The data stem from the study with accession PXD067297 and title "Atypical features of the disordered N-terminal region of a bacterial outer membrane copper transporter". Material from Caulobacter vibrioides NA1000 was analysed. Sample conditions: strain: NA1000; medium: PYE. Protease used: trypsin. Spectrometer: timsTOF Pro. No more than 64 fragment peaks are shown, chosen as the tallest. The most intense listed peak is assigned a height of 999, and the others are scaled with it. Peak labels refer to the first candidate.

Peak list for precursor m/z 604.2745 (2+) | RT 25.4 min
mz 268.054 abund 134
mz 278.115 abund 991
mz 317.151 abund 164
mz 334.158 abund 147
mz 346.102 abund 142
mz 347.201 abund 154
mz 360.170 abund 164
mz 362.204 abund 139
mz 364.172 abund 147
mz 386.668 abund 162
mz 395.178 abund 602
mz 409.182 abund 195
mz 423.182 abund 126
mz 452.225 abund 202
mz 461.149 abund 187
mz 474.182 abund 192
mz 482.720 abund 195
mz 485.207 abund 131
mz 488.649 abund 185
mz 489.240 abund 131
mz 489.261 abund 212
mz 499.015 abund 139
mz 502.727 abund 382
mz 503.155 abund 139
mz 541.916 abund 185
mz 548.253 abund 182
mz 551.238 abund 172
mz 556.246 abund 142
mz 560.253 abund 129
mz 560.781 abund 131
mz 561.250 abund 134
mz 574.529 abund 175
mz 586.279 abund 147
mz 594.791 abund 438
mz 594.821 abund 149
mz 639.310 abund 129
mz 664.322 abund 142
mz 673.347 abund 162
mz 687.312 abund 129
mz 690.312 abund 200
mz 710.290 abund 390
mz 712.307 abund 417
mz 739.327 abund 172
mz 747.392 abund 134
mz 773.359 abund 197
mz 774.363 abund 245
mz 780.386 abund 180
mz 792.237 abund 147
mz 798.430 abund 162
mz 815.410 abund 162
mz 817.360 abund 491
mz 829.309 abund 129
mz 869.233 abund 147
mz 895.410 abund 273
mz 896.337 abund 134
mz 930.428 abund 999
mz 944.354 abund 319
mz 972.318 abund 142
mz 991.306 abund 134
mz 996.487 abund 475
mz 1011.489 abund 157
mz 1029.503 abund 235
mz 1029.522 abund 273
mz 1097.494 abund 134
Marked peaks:
| m/z | ion |
|---|---|
| 278.12 | y(2) +VC(cam) |
| 664.32 | y(5) +C(cam)II |
| 817.36 | b(7) |
| 409.18 | b(7)(2+) |
| 930.43 | b(8) +I |
| 1029.50 | b(9) +V |
| 1011.49 | b(9)-18 |
| 461.15 | ADNC(cam) internal |
Top hit: DKADNC(cam)IIVC(cam), probability 35%